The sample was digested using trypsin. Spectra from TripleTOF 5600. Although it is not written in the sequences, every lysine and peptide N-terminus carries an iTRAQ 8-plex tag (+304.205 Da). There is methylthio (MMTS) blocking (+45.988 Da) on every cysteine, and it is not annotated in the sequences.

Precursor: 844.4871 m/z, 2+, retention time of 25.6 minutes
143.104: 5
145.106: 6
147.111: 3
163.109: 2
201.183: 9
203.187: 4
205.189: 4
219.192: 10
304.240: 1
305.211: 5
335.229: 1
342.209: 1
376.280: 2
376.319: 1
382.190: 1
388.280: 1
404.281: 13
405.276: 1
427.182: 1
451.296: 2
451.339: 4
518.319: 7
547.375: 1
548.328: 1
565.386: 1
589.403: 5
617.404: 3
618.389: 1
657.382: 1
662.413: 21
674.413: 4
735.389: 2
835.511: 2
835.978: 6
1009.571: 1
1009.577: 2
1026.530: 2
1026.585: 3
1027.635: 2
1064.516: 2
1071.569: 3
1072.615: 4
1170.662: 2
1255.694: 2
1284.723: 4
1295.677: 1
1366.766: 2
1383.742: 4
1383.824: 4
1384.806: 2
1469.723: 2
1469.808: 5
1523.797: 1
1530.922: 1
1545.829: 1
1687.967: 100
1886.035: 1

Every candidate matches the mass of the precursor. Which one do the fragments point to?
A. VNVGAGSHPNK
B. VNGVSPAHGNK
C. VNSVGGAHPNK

Answer: A

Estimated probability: 0.98
Identified fragments:
305.211: cleaved tag
376.280: a1
404.281: b1
518.319: b2
548.328: y2-NH3
589.403: a3
617.404: b3
657.382: b4-NH3
662.413: y3
674.413: b4
835.978: precursor-NH3 2+
1071.569: y8
1170.662: y9
1687.967: precursor